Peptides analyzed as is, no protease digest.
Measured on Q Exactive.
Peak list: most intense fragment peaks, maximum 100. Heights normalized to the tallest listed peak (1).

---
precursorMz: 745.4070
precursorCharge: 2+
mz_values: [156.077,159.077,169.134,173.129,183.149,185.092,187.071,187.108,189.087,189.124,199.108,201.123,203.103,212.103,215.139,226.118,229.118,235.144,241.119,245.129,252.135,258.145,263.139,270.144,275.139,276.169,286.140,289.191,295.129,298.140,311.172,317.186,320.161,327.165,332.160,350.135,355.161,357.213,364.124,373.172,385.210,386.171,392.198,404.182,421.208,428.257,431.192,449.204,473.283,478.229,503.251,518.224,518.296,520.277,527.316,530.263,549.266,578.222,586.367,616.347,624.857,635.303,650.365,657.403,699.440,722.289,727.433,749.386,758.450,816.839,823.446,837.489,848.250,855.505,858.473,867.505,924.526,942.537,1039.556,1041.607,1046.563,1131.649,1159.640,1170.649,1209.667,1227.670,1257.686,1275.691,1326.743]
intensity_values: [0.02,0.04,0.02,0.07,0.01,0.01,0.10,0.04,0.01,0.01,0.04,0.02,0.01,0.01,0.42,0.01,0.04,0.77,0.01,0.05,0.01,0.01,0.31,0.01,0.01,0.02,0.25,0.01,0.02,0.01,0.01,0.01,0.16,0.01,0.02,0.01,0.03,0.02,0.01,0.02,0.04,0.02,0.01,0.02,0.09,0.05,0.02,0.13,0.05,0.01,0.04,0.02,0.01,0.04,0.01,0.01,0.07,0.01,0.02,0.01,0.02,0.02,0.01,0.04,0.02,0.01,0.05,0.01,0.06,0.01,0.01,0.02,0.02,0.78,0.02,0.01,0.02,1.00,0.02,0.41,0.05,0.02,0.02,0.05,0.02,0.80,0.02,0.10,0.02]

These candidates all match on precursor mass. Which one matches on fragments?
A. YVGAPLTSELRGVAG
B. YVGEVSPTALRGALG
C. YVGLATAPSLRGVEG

The answer is B.

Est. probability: 0.99
Peak identities: int(GE-CO) at 159.08 | int(SP) at 185.09 | int(GE) at 187.07 | int(VS) at 187.11 | y(2) at 189.12 | int(PT) at 199.11 | int(EV-CO) at 201.12 | int(EV) at 229.12 | a(2) at 235.14 | b(2)-H2O at 245.13 | int(PTA-H2O) at 252.14 | b(2) at 263.14 | int(PTA) at 270.14 | int(VGE) at 286.14 | y(4) at 317.19 | b(3) at 320.16 | int(GEVS) at 373.17 | int(VGEV) at 385.21 | a(4) at 421.21 | y(9)(2+) at 428.26 | b(4)-H2O at 431.19 | b(4) at 449.20 | y(5) at 473.28 | b(5)-H2O at 530.26 | y(6) at 586.37 | b(6) at 635.30 | y(7) at 657.40 | y(8) at 758.45 | y(9)-H2O at 837.49 | y(9) at 855.51 | y(10)-H2O at 924.53 | y(10) at 942.54 | y(11) at 1041.61 | y(12) at 1170.65 | y(13)-H2O at 1209.67 | y(13) at 1227.67 | y(14) at 1326.74